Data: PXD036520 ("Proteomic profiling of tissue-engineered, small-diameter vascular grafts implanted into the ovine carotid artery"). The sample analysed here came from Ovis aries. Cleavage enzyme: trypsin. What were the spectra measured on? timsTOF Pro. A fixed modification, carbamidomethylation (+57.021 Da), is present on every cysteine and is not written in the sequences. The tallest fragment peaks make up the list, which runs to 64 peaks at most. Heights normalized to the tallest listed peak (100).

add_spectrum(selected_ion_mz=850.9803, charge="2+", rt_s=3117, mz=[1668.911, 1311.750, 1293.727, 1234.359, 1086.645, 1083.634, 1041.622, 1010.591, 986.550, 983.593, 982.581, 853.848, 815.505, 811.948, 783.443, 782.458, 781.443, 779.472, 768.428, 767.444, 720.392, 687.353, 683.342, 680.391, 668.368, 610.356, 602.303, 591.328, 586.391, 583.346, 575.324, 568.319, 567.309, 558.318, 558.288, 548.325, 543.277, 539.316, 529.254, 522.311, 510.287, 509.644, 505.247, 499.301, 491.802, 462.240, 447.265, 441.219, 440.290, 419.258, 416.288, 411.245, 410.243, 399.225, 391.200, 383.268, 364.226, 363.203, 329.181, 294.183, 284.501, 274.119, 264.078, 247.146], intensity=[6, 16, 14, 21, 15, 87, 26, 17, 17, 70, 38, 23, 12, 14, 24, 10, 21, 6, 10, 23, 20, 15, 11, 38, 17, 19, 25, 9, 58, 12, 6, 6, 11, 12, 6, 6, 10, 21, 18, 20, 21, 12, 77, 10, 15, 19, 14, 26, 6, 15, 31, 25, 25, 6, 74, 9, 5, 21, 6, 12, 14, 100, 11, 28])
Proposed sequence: (carb)-TFVNITPAEVGILVGK
Probability: 40%
Precursor neutral mass: 1699.946 Da
Ions assigned: y4 at 416.288; y6 at 586.391; y10 at 982.581; y10++ at 491.802; y11 at 1083.634; b3 at 391.200; b4 at 505.247; y13-NH3 at 1293.727; b2-H2O at 274.119; a3 at 363.203; internal NIT at 329.181; internal VGIL at 383.268; internal EVGI at 399.225